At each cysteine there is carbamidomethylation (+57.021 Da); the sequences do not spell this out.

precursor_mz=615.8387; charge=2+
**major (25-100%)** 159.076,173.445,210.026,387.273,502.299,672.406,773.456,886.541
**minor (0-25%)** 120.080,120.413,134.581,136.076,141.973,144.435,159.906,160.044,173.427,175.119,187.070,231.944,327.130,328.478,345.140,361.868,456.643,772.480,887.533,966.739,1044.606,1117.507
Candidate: DAGTITGLN[+0.9840]VLR (0.99)
Modifications: deamidation on N9
Theoretical neutral mass: 1229.6616 Da
Error: +1.0 ppm
Intensity explained: 53%
Annotation:
175.119 → y1
387.273 → y3
502.299 → y4
672.406 → y6
773.456 → y7
886.541 → y8
1044.606 → y10
187.070 → b2
345.140 → b4
327.130 → b4-H2O
159.076 → a2

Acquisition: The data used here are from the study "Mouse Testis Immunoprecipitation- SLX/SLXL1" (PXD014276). Material from Mus musculus was analysed. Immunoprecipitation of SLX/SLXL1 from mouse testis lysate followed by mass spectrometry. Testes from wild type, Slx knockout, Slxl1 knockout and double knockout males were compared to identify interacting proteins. Digestion: trypsin. MS2 fragmentation method: HCD.